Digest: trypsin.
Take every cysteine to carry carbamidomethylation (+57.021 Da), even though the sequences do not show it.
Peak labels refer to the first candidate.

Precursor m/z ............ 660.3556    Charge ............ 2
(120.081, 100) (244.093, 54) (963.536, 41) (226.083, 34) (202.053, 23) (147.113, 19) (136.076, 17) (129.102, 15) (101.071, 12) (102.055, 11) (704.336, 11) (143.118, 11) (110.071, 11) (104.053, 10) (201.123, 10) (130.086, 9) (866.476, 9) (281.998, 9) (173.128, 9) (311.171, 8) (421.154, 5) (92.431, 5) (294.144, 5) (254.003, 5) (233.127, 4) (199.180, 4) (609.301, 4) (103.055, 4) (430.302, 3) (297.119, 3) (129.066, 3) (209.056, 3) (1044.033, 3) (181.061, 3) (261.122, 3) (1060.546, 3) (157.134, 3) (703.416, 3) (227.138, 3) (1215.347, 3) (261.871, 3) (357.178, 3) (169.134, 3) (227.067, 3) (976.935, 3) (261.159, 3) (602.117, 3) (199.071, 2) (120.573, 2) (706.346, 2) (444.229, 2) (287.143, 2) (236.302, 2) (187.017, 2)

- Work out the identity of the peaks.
  a1 102.06
y1-H2O 129.10
y1-NH3 130.09
imm(Y) 136.08
y1 147.11
b2-H2O 226.08
b2-NH3 227.07
b2 244.09
b3 357.18
PYC internal 421.15
y4 430.30
CLGL internal 444.23
y6 703.42
y7 866.48
y8 963.54

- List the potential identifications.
  ENIPYCLGLIK - confident

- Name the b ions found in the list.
  b2 and b3.

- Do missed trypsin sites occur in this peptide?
  No missed sites.

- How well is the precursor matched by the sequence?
  We calculate m/z 660.3550, so the error is +0.9 ppm.